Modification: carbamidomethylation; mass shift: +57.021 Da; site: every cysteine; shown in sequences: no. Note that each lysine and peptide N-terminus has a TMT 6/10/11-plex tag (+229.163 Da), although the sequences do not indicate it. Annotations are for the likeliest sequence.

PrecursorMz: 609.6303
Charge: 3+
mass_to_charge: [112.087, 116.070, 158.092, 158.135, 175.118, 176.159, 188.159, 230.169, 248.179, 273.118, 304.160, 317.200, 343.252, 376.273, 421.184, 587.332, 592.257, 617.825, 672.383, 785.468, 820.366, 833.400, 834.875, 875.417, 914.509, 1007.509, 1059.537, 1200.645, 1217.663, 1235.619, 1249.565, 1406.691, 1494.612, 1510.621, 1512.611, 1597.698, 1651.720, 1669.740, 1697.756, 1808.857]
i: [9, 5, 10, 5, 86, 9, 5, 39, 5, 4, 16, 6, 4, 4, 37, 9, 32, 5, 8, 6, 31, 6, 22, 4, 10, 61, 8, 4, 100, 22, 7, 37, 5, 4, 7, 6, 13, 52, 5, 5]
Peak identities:
mz,ion
112.087,immonium R-NH3
158.092,y1-NH3
175.118,y1
230.169,whole tag
273.118,y2-NH3
317.200,b1
421.184,y3
587.332,internal DGKG
592.257,b3
617.825,b7++
820.366,b5
1007.509,y7
1235.619,y9
1406.691,b9
Interpretation: SCDLDGKGDMDR
Posterior probability: 99%
Molecular formula: C67[13C]8H125N19[15N]2O27S2
Precursor error: -0.7 ppm
Explained intensity: 54%
Order not shown by the fragments: C2-D3, L4-D5, G6-K7, G8-D9, M10-D11

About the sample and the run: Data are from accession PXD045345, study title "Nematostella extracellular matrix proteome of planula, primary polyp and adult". The sample comes from Nematostella vectensis. The sample: material: decellularized mesoglea (extracellular matrix). The peptides result from digestion with trypsin. Acquired on Q Exactive.